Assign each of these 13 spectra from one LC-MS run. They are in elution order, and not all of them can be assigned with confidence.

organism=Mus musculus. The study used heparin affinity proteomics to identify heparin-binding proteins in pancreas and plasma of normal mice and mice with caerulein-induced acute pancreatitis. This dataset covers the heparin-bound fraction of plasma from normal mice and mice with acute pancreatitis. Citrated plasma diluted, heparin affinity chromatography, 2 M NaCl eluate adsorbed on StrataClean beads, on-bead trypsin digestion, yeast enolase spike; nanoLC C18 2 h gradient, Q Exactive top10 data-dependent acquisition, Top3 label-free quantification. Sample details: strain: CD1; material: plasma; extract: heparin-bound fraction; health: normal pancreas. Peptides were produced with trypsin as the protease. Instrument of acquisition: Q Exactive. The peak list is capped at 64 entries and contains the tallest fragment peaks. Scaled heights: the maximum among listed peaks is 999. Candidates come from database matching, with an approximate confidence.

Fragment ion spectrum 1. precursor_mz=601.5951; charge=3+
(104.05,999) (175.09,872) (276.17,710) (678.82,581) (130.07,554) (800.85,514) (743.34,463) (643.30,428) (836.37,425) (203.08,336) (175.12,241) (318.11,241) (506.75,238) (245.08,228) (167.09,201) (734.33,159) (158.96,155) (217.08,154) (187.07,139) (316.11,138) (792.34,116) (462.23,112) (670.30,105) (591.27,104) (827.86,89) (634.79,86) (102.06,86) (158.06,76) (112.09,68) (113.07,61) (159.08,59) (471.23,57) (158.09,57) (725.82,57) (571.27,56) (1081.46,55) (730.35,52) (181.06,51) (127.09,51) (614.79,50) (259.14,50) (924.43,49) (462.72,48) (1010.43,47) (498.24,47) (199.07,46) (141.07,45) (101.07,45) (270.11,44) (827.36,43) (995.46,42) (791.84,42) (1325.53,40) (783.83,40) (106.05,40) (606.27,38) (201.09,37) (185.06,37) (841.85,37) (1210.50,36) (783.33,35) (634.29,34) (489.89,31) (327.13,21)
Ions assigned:
mz,ion
175.12,y1 +R
276.17,y2 +T
462.23,y4 +GE
591.27,y5 +E
471.23,y7 2+ +H[+57.0215]R
506.75,y8 2+ +A
571.27,y9 2+ +E
614.79,y10 2+ +S
643.30,y11 2+ +G
678.82,y12 2+ +A
743.34,y13 2+ +E
800.85,y14 2+ +D
836.37,y15 2+ +A
203.08,b2 +MA
318.11,b3 +D
158.09,y1-NH3
259.14,y2-NH3
730.35,y6-NH3
924.43,y7-NH3
462.72,y7-NH3 2+
995.46,y8-NH3
498.24,y8-NH3 2+
606.27,y10-NH3 2+
634.29,y11-H2O 2+
634.79,y11-NH3 2+
670.30,y12-NH3 2+
734.33,y13-H2O 2+
791.84,y14-H2O 2+
792.34,y14-NH3 2+
827.36,y15-H2O 2+
827.86,y15-NH3 2+
175.09,a2
159.08,internal AD-CO
187.07,internal AD
199.07,internal SE-H2O
201.09,internal EA
217.08,internal SE
245.08,internal DE
316.11,internal ADE
102.06,E immonium
104.05,M immonium
112.09,R-NH3 immonium
Top candidate: MADEAGSEAH[+57.0215]REGETR
Certainty: 75%
Other candidates: none of these (25%)

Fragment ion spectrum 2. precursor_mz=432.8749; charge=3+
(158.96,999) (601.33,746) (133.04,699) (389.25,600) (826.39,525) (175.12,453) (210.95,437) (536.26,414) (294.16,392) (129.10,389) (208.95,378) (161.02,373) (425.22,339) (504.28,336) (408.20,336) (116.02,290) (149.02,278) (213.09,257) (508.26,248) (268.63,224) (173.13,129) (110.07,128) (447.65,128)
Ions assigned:
mz,ion
175.12,y1 +R
389.25,y3 +IT
504.28,y4 +D
601.33,y5 +P
294.16,b2 +[+57.0215]-VH
408.20,b3 +N
536.26,b4 +Q
268.63,b4 2+
129.10,a1
508.26,a4
213.09,internal PD
110.07,H immonium
133.04,C(cam) immonium
Top candidate: [+57.0215]-VHNQC[+57.0215]PDITR
Certainty: 55%
Other candidates: VH[+57.0215]NQC[+57.0215]PDITR (20%); none of these (25%)
Same sequence; the site is what is uncertain.

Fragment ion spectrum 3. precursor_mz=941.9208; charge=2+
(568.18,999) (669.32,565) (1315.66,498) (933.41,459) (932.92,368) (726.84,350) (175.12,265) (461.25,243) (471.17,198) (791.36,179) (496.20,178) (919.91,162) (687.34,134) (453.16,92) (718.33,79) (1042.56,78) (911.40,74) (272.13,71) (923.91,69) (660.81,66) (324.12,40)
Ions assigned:
mz,ion
175.12,y1 +R
461.25,y4 +ATN
687.34,y6 +PE
1042.56,y9 +QKV
1315.66,y12 +GSE
324.12,b3 +ATE[+21.9819]
453.16,b4 +E
568.18,b5 +D
272.13,y2-NH3
932.92,parent-H2O 2+
933.41,parent-NH3 2+
Top candidate: ATEEDGSEQKVPEATNR with a sodium ion in place of a proton (+21.982 Da); the site is not settled
Certainty: 40%
Other candidates: none of these (60%)

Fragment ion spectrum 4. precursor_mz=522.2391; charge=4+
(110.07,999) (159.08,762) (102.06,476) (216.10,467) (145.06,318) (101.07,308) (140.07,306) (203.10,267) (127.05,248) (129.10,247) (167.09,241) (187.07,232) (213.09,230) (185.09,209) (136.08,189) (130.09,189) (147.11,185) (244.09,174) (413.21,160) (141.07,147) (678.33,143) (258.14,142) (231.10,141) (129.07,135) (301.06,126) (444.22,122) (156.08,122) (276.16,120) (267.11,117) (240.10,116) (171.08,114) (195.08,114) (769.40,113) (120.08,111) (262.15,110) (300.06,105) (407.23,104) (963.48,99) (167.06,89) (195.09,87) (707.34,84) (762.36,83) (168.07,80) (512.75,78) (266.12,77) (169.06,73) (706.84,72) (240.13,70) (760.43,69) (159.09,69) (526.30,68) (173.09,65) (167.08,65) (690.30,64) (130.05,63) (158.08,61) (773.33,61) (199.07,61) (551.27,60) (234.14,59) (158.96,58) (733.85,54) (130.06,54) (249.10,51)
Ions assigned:
mz,ion
147.11,y1 +K
276.16,y2 +E
413.21,y3 +H
526.30,y4 +L
769.40,y6 +GW
963.48,y8 +GH
678.33,y11 2+ +PTH[+57.0215]
706.84,y12 2+ +G
187.07,b2 +DA
129.10,y1-H2O
130.09,y1-NH3
258.14,y2-H2O
762.36,y13-NH3 2+
169.06,b2-H2O
159.08,a2
101.07,Q immonium
102.06,E immonium
110.07,H immonium
159.09,W immonium
707.34,y12 2+ iso1
Top candidate: DAETEQGPTH[+57.0215]GHGWLHEK
Certainty: 20%
Other candidates: DAETEQGPTHGH[+57.0215]GWLHEK (10%); none of these (70%)
Same sequence; the site is what is uncertain.

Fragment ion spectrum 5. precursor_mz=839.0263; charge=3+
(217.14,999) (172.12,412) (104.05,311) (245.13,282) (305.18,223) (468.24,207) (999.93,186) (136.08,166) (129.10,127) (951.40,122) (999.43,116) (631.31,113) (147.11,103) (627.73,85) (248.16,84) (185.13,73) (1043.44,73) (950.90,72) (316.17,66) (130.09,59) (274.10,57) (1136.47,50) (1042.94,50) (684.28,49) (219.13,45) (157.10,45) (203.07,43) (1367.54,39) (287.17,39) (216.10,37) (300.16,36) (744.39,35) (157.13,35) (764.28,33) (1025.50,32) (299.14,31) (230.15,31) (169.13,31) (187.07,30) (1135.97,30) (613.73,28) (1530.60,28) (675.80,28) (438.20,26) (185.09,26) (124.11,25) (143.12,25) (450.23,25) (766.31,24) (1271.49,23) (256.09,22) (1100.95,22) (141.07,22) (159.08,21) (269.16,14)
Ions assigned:
mz,ion
147.11,y1 +K
248.16,y2 +T
305.18,y3 +G
468.24,y4 +Y
631.31,y5 +Y
744.39,y6 +L
950.90,y16 2+
999.43,y17 2+ +P
1042.94,y18 2+ +S
1135.97,y20 2+ +AD
245.13,b2 +ML
316.17,b3 +A
129.10,y1-H2O
130.09,y1-NH3
230.15,y2-H2O
287.17,y3-H2O
450.23,y4-H2O
217.14,a2
141.07,internal GT-H2O
157.10,internal SP-CO
157.13,internal LA-CO
159.08,internal GT
185.09,internal SP
185.13,internal LA
187.07,internal AD
203.07,internal DS
216.10,internal SGA
256.09,internal ADS-H2O
274.10,internal ADS
300.16,internal LAD
438.20,internal PPQD
104.05,M immonium
136.08,Y immonium
951.40,y16 2+ iso1
999.93,y17 2+ iso1
1043.44,y18 2+ iso1
1136.47,y20 2+ iso1
Top candidate: MLADSPPQDH[+57.0215]SC[+57.0215]C[+57.0215]SGALYYGTK
Certainty: 65%
Other candidates: MLADSPPQD[+57.0215]HSC[+57.0215]C[+57.0215]SGALYYGTK (5%); none of these (30%)
Same sequence; the site is what is uncertain.

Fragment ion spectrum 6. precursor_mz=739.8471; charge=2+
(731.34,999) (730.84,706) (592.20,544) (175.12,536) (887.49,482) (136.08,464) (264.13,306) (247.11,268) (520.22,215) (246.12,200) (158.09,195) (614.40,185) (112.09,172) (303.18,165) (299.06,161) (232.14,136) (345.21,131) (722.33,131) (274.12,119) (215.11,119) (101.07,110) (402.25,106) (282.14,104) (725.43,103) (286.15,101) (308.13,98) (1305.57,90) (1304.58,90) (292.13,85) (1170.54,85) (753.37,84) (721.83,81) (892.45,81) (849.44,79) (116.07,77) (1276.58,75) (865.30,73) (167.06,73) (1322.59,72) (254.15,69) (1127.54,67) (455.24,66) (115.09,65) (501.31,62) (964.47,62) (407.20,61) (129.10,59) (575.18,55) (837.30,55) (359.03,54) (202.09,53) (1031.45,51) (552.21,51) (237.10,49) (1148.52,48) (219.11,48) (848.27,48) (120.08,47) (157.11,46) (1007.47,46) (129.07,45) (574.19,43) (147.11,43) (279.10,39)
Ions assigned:
mz,ion
175.12,y1 +R
232.14,y2 +G
303.18,y3 +A
402.25,y4 +V
501.31,y5 +V
614.40,y6 +I
887.49,y9 +GSE
292.13,b2 +QY
592.20,b4 +YD[+21.9819]
865.30,b7 +GSE
1304.58,b12
157.11,y1-H2O
158.09,y1-NH3
215.11,y2-NH3
286.15,y3-NH3
725.43,y7-H2O
1007.47,y10-NH3
1170.54,y11-NH3
274.12,b2-H2O
574.19,b4-H2O
575.18,b4-NH3
848.27,b7-NH3
101.07,a1
264.13,a2
837.30,a7
1276.58,a12
730.84,parent-H2O 2+
731.34,parent-NH3 2+
129.07,internal AG
112.09,R-NH3 immonium
136.08,Y immonium
Top candidate: QYYDGSEIVVAGR + a sodium ion in place of a proton (+21.982 Da) (site open)
Certainty: 90%

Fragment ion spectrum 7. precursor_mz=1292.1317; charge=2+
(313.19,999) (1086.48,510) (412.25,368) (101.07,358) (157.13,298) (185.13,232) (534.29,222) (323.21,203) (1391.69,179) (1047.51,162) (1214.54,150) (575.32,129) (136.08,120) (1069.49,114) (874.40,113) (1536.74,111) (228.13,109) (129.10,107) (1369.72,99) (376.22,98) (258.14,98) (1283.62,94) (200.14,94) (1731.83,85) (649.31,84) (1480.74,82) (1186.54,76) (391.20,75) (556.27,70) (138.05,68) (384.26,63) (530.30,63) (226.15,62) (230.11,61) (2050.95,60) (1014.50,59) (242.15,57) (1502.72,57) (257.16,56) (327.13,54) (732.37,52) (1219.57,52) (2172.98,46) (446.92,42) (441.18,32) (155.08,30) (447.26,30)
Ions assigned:
mz,ion
376.22,y3 +TQK
447.26,y4 +A
534.29,y5 +S
649.31,y6 +D
1047.51,y10
1369.72,y13 +PPK
1731.83,y16 +PD[+21.9819]Q
185.13,b2 +AI
313.19,b3 +Q
412.25,b4 +V
575.32,b5 +Y
1086.48,b9
1214.54,b10 +Q
1536.74,b13 +PPK
129.10,y1-H2O
257.16,y2-H2O
258.14,y2-NH3
1480.74,y14-NH3
157.13,a2
384.26,a4
1186.54,a10
1283.62,parent-NH3 2+
155.08,internal PG
200.14,internal QV-CO
226.15,internal PK
228.13,internal QV
230.11,internal TQ
242.15,internal IQ
323.21,internal PPK
327.13,internal YY
391.20,internal QVY
441.18,internal YYN
101.07,Q immonium
136.08,Y immonium
Top candidate: AIQVYYNPDQPPKPGMIDSATQK with a sodium ion in place of a proton (+21.982 Da) (unlocalised)
Certainty: 90%

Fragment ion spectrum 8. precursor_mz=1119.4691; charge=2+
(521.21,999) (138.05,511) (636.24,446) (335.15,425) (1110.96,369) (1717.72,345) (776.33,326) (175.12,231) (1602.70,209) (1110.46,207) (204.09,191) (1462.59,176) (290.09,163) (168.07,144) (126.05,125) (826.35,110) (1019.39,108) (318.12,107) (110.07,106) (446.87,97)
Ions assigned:
mz,ion
175.12,y1 +R
335.15,y2 +C[+57.0215]
521.21,y4 +GE
636.24,y5 +D
1019.39,y9
1462.59,y13
776.33,b7
1602.70,b15
1717.72,b16 +D
318.12,y2-NH3
1110.46,parent-H2O 2+
1110.96,parent-NH3 2+
110.07,H immonium
Top candidate: FPSLHGDC[+57.0215]VALPNGDDGEC[+57.0215]R with a sodium ion in place of a proton (+21.982 Da) (unlocalised)
Certainty: 40%
Other candidates: none of these (60%)

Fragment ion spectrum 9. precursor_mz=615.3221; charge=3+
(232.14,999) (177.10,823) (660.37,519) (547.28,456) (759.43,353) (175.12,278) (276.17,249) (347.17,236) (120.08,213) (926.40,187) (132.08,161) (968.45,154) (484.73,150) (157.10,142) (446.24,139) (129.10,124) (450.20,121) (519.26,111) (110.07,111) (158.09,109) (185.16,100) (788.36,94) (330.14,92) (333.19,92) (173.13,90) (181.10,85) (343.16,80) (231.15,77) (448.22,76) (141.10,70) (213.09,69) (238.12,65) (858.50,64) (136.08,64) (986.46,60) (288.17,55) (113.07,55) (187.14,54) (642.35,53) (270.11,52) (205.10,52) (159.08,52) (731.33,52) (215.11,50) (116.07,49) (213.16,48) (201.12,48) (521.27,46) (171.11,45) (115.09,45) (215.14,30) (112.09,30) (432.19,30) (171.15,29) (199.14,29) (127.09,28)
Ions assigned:
mz,ion
175.12,y1 +R
232.14,y2 +G
347.17,y3 +D
446.24,y4 +V
547.28,y5 +T
660.37,y6 +L
759.43,y7 +V
858.50,y8 +V
333.19,b2 +[+57.0215]-FK
448.22,b3 +D
519.26,b4 +A
731.33,b6 +PD
788.36,b7 +G
986.46,b9 +PT
158.09,y1-NH3
215.11,y2-NH3
330.14,y3-NH3
642.35,y6-H2O
968.45,b9-H2O
484.73,b9-H2O 2+
177.10,a1
171.15,internal VV-CO
173.13,internal TV-CO
185.16,internal VL-CO
187.14,internal LT-CO
199.14,internal VV
201.12,internal TV
213.09,internal PD
213.16,internal VL
215.14,internal LT
270.11,internal PDG
112.09,R-NH3 immonium
120.08,F immonium
Top candidate: [+57.0215]-FKDAPDGPTVVLTVDGR
Certainty: 65%
Other candidates: none of these (35%)

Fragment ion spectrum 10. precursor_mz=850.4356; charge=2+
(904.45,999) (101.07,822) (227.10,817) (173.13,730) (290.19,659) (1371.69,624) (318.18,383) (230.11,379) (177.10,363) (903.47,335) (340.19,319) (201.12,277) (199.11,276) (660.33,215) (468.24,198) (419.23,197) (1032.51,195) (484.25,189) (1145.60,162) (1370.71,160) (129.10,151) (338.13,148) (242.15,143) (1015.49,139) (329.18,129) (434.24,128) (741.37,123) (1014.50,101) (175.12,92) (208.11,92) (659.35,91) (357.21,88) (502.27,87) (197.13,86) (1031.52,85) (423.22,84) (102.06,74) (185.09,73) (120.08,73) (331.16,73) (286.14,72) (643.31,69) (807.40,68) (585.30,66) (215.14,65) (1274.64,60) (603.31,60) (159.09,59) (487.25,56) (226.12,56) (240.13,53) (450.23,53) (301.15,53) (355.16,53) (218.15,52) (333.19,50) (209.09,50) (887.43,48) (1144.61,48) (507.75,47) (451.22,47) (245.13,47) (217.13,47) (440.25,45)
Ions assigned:
mz,ion
175.12,y1 +R
333.19,y3 +AS
434.24,y4 +T
660.33,y6 +PQ[+0.9840]
807.40,y7 +F
904.45,y8 +P
1032.51,y9 +Q
1145.60,y10 +I
1274.64,y11 +E
1371.69,y12 +P
201.12,b2 +SL
329.18,b3 +Q
643.31,y6-NH3
887.43,y8-NH3
1014.50,y9-H2O
1015.49,y9-NH3
507.75,y9-H2O 2+
741.37,y13-H2O 2+
173.13,a2
340.19,internal PEI
355.16,internal QPE
468.24,internal LQPE
101.07,Q immonium
102.06,E immonium
120.08,F immonium
Top candidate: SLQPEIQPFPQ[+0.9840]TASR
Certainty: 95%

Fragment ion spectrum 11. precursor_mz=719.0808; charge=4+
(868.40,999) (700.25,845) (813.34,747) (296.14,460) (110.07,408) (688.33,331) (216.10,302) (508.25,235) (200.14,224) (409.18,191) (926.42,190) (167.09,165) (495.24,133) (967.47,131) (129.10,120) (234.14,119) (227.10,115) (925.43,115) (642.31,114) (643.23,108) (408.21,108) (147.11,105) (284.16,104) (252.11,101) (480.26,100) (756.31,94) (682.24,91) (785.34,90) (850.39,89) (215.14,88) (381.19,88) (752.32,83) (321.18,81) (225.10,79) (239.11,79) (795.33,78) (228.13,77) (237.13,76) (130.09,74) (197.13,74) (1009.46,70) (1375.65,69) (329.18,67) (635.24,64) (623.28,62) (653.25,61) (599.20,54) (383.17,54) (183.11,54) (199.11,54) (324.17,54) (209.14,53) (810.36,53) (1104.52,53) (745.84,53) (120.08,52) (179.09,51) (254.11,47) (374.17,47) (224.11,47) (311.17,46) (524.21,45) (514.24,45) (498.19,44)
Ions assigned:
mz,ion
147.11,y1 +K
234.14,y2 +S
321.18,y3 +S
408.21,y4 +S
495.24,y5 +S
642.31,y6 +F
868.40,y8 +PE
967.47,y9 +V
1104.52,y10 +H
1375.65,y13 +PSS
688.33,y13 2+
745.84,y14 2+ +D
810.36,y15 2+ +E
296.14,b2 +[+57.0215]-TH
383.17,b3 +S
498.19,b4 +D
700.25,b6 +SD
813.34,b7 +I
926.42,b8 +L
514.24,b9 2+ +T
129.10,y1-H2O
130.09,y1-NH3
850.39,y8-H2O
682.24,b6-H2O
795.33,b7-H2O
1009.46,b9-H2O
785.34,a7
197.13,internal VP
199.11,internal PE-CO
200.14,internal NI-CO
209.14,internal HV-CO
215.14,internal LT
216.10,internal TN
225.10,internal HS
227.10,internal PE
228.13,internal NI
237.13,internal HV
311.17,internal LTN-H2O
324.17,internal SHV
329.18,internal LTN
374.17,internal PEF
409.18,internal PSSH
508.25,internal PSSHV
110.07,H immonium
120.08,F immonium
Top candidate: [+57.0215]-THSDSDILTNIEDPSSHVPEFSSSSK
Certainty: 45%
Other candidates: TH[+57.0215]SDSDILTNIEDPSSHVPEFSSSSK (30%); none of these (25%)
Same sequence; the site is what is uncertain.

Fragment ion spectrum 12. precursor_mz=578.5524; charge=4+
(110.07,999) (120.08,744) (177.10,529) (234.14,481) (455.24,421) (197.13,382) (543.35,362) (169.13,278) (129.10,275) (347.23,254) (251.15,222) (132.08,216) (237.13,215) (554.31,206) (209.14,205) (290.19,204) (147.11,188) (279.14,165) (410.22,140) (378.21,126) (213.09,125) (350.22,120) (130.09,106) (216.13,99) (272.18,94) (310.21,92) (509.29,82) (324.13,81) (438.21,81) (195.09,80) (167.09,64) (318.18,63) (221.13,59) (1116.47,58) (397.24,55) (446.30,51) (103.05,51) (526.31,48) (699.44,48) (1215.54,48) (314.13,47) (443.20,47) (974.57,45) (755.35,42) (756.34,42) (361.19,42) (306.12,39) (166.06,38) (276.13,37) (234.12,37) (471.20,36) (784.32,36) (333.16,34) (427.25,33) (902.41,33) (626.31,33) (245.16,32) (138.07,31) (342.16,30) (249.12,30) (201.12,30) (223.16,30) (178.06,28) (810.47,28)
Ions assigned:
mz,ion
147.11,y1 +K
234.14,y2 +S
347.23,y3 +I
446.30,y4 +V
543.35,y5 +P
272.18,y5 2+
699.44,y7 +GV
974.57,y9 +FQ
318.18,b2 +[+57.0215]-FL
455.24,b3 +H
554.31,b4 +V
129.10,y1-H2O
130.09,y1-NH3
216.13,y2-H2O
810.47,y8-NH3
177.10,a1
290.19,a2
427.25,a3
526.31,a4
167.09,internal GH-CO
169.13,internal VP-CO
195.09,internal GH
197.13,internal VP
201.12,internal IS
209.14,internal HV-CO
213.09,internal PD
221.13,internal TF-CO
223.16,internal LH-CO
237.13,internal HV
249.12,internal TF
251.15,internal LH
276.13,internal FQ
306.12,internal EGH-H2O
310.21,internal PVI
314.13,internal PDT
324.13,internal EGH
333.16,internal FQG
342.16,internal GHF
350.22,internal LHV
397.24,internal PVIS
471.20,internal FEGH
110.07,H immonium
120.08,F immonium
Top candidate: [+57.0215]-FLHVPDTFEGHFQGVPVISK
Certainty: 70%
Other candidates: none of these (30%)

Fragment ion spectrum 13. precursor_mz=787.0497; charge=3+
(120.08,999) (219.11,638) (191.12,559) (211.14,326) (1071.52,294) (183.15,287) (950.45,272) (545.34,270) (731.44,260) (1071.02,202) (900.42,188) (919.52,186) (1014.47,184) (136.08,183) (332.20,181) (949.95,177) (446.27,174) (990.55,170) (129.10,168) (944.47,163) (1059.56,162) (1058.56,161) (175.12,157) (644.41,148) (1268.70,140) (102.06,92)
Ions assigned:
mz,ion
175.12,y1 +R
446.27,y4 +ITG
545.34,y5 +V
644.41,y6 +V
731.44,y7 +S
919.52,y9 +ST
990.55,y10 +A
900.42,y18 2+
949.95,y19 2+ +V
1014.47,y20 2+ +E
1071.02,y21 2+ +L
219.11,b2 +AF
332.20,b3 +L
191.12,a2
102.06,E immonium
120.08,F immonium
950.45,y19 2+ iso1
1071.52,y21 2+ iso1
Top candidate: AFLEVNEEGSEAAASTSVVITGR + a sodium ion in place of a proton (+21.982 Da) (site open)
Certainty: 90%